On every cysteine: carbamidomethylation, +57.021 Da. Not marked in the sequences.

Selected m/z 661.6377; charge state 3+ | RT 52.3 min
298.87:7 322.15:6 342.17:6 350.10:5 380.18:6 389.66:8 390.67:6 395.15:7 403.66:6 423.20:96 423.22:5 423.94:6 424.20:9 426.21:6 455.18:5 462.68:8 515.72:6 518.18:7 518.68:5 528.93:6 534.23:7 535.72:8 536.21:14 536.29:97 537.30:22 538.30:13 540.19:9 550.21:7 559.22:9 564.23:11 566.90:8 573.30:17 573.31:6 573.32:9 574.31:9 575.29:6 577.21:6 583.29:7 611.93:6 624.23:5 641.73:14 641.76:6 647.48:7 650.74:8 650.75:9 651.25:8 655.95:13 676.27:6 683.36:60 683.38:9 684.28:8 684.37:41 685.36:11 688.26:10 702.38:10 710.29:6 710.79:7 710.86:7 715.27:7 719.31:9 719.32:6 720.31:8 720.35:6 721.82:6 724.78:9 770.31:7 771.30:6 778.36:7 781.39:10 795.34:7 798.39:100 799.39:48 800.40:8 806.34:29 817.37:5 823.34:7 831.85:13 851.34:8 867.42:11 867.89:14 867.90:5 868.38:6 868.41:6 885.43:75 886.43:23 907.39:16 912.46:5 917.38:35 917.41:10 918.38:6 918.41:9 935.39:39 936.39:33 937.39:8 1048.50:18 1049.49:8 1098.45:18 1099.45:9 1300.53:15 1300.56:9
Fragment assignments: 322.15 = y2, 423.20 = y3, 536.29 = y4, 683.36 = y5, 342.17 = y5²⁺, 798.39 = y6, 885.43 = y7, 1048.50 = y8, 867.89 = y13²⁺, 719.31 = b5, 806.34 = b6, 403.66 = b6²⁺, 935.39 = b7, 1098.45 = b8, 1300.53 = b10, 650.75 = b10²⁺, 724.78 = b11²⁺, 831.85 = b13²⁺, 917.38 = b7-H2O, 641.73 = b10-H2O²⁺, 778.36 = a6, 655.95 = precursor-H2O³⁺, 537.30 = y4 13C, 799.39 = y6 13C, 886.43 = y7 13C, 1049.49 = y8 13C, 1099.45 = b8 13C
Sequence: FTFHWSEYSDFLTFR
Confidence: very strong, 99%
PTMs: none
Elemental formula: C97H123N21O25
Theoretical neutral mass: 1981.8999 Da
Error: -4.3 ppm
Explained intensity: 56%
Protein: Photosystem I P700 chlorophyll a apoprotein A1 (psaA, P19430)
Protein positions: 265-279
Termini: one end was not made by the enzyme
Order not shown by the fragments: F1-T2, F3-W5, F14-R15

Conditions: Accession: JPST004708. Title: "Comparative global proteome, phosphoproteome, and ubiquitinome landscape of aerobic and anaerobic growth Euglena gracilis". Sample species: Euglena gracilis. Recorded for this sample: strain: NIES-48; material: cells; treatment: aerobic; medium: nitrogen-free modified Cramer-Myers medium pH 3.5; extract: K-epsilon-GG ubiquitin remnant peptide enrichment; method: timsTOF HT, 60 min gradient, DDA. The peptides come from proteins digested with trypsin. Fragments were measured at unit resolution, so match them within 0.5 m/z.